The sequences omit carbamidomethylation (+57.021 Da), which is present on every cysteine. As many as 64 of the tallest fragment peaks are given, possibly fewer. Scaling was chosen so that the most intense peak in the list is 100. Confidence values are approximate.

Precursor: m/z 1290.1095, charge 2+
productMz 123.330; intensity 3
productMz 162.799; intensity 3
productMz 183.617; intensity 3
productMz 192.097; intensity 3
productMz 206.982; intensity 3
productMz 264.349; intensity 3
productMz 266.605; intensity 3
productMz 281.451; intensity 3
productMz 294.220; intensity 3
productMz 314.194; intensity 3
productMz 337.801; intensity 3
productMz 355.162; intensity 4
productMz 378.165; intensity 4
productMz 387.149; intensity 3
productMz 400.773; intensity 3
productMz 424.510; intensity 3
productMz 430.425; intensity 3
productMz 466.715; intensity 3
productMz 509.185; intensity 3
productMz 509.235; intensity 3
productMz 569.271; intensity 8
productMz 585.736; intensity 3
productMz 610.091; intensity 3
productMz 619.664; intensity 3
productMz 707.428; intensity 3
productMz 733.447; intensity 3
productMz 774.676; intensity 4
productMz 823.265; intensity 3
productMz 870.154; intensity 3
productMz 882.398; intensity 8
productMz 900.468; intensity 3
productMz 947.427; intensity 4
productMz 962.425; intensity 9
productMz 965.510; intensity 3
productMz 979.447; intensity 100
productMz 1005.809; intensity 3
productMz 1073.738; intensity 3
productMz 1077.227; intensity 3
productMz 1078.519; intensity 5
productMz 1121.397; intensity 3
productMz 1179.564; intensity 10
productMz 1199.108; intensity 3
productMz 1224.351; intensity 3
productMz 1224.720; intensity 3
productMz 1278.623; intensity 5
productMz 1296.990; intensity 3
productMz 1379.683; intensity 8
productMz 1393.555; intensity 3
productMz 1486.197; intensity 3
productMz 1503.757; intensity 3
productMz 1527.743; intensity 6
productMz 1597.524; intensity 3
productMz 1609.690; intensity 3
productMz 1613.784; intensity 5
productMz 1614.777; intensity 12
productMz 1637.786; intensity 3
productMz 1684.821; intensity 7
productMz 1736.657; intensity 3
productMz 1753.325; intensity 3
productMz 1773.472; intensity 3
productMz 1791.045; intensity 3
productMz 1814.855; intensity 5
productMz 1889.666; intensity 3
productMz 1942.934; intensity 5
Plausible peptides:
1. (ac)-ASGPGPEQEASFTVTVPPSEGSSYR (90%)
Modified residues: acetylation on the N-terminus
Chemical formula: C111H167N29O42
Mass error: +8.6 ppm
Matched intensity: 50%
Protein match: Basement membrane-specific heparan sulfate proteoglycan core protein (HSPG2, P98160)
Location: 2994-3018
Order not shown by the fragments: A1-P4, G5-P6, E7-E9, S11-F12, P18-E20, G21-R25
Ions assigned: y9 979.447, y11 1179.564, y9-17 962.425, y13 1379.683, y8 882.398, y5 569.271, y16 1684.821, y15 1613.784, y10 1078.519, y12 1278.623, b4 355.162, b6 509.235, int EQE 387.149

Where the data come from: The sample analysed here came from Homo sapiens. Experimental condition: clinical group: histologically normal; time: adult; material: urinary bladder; extract: SDS-PAGE gel protein fractionation; method: gel fractionation, LTQ Orbitrap Elite; fraction: 06. The peptide ions were fragmented by HCD.